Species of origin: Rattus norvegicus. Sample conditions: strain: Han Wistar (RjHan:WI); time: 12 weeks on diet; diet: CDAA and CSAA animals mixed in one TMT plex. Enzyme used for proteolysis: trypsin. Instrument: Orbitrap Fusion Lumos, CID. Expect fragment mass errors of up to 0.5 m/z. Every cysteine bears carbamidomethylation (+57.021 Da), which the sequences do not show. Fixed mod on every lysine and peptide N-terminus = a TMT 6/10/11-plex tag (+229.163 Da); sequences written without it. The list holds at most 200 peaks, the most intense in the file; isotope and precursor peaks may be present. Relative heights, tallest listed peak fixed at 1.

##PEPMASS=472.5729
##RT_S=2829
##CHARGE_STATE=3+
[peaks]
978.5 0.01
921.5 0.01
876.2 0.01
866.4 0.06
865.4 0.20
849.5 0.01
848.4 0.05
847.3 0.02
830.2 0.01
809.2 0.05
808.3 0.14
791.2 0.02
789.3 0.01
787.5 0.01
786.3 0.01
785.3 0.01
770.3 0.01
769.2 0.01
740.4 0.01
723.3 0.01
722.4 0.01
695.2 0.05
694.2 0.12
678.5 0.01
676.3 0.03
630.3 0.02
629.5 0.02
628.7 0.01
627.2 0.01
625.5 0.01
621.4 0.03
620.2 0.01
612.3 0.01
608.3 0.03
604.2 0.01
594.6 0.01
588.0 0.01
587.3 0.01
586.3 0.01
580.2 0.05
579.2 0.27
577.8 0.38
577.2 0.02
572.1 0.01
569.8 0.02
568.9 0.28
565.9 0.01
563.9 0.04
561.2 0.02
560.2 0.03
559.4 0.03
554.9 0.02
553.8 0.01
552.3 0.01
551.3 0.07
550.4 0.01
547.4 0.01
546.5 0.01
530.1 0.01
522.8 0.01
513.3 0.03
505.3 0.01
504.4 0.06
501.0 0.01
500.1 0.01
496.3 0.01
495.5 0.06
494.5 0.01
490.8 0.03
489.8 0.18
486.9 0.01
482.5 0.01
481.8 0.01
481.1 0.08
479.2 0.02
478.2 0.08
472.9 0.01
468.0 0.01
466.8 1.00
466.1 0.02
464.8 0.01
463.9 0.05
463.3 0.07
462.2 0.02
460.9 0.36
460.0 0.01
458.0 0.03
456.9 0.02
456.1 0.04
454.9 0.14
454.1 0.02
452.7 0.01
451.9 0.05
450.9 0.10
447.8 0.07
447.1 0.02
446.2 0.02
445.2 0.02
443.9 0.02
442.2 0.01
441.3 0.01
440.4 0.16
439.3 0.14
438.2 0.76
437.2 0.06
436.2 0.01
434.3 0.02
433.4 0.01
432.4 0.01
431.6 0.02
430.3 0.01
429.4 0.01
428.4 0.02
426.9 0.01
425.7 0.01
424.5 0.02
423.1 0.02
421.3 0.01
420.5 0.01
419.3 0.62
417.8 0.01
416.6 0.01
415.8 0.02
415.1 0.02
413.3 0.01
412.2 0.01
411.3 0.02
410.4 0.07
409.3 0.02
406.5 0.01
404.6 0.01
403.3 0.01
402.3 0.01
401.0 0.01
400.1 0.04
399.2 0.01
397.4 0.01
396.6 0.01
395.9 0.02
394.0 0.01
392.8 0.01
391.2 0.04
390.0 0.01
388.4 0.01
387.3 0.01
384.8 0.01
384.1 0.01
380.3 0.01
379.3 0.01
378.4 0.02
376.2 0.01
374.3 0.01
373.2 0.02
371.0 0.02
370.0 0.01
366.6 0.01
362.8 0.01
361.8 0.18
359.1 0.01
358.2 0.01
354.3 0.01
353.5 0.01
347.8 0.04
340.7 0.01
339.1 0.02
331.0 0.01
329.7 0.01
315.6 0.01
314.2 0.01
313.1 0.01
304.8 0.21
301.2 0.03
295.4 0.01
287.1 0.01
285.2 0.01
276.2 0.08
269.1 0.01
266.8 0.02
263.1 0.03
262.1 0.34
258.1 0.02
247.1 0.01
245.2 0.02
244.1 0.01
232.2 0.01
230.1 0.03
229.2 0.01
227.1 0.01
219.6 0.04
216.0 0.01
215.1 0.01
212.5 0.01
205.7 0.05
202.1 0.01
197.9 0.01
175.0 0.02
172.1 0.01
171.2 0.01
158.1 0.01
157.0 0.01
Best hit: AHIGNDTSESR (confidence 99%)
Elemental formula: C54[13C]4H95N18[15N]O22
Calculated mass: 1414.7004 Da
Explained intensity: 67%
Backbone bonds with an ion: 10 of 10
Protein's organism: Rattus norvegicus
Precursor neutral mass: 1414.697 Da
Termini: one end was not made by the enzyme
Annotation:
175.0 y1
262.1 y2
391.2 y3
478.2 y4
579.2 y5
694.2 y6
347.8 y6²⁺
808.3 y7
865.4 y8
489.8 y9²⁺
301.2 b1
438.2 b2
219.6 b2²⁺
551.3 b3
276.2 b3²⁺
608.3 b4
304.8 b4²⁺
361.8 b5²⁺
419.3 b6²⁺
513.3 b8²⁺
577.8 b9²⁺
621.4 b10²⁺
460.9 b7-H2O²⁺
568.9 b9-H2O²⁺
466.8 p-H2O³⁺
439.3 b2 iso1
479.2 y4 iso1
552.3 b3 iso1
580.2 y5 iso1
695.2 y6 iso1
809.2 y7 iso1
866.4 y8 iso1